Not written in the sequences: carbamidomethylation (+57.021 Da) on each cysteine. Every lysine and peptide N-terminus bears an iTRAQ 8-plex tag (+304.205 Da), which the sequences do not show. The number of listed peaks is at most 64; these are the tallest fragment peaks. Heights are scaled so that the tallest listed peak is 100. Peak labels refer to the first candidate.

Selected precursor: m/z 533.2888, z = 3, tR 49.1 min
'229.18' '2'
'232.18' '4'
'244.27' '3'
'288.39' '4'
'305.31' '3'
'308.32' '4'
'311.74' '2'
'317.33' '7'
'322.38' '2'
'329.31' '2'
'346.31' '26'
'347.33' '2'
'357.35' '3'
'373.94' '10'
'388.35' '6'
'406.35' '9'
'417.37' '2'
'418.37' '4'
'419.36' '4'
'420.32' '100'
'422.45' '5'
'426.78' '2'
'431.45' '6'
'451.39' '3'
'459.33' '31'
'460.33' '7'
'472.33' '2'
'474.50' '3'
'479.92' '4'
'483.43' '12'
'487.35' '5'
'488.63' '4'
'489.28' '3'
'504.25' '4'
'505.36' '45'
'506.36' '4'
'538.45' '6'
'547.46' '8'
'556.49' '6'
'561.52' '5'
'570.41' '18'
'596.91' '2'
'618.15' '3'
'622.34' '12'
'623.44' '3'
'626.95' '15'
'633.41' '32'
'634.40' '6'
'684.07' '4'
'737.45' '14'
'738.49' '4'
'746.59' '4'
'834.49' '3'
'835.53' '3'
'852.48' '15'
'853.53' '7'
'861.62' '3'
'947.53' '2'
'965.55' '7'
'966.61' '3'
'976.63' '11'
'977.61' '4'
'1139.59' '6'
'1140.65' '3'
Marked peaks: y2 232.18, y3 346.31, y4 459.33, y5 622.34, y5^2+ 311.74, y6 737.45, y7 852.48, y7^2+ 426.78, y8 965.55, y8^2+ 483.43, y9^2+ 547.46, y10^2+ 596.91, b1 406.35, b2 505.36, b3 633.41, b4 746.59, b4^2+ 373.94, b5 861.62, b5^2+ 431.45, b6 976.63, b7 1139.59, b7^2+ 570.41, b8^2+ 626.95, b9^2+ 684.07, y7-H2O 834.49, y8-H2O 947.53, b2-H2O 487.35, y4 13C 460.33, b2 13C 506.36, y5 13C 623.44, b3 13C 634.40, y6 13C 738.49, y7 13C 853.53, y8 13C 966.61, b6 13C 977.61, b7 13C 1140.65
Sequences that fit:
- TVQLDDYLNGR [very strong, 99%]
Molecular formula: C62[13C]7H112N19[15N]O23 | Monoisotopic mass: 1596.8414 Da | Cleavages seen: 9 of 10 | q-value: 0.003

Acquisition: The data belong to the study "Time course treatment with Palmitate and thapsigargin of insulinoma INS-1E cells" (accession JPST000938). The sample under study is from Rattus rattus. Conditions of this sample: material: INS-1E insulinoma cells; strain: INS-1E. Digested with trypsin. How were the spectra acquired? On LTQ Orbitrap Velos, using CID. Low-resolution MS/MS; allow 0.5 m/z on fragment masses.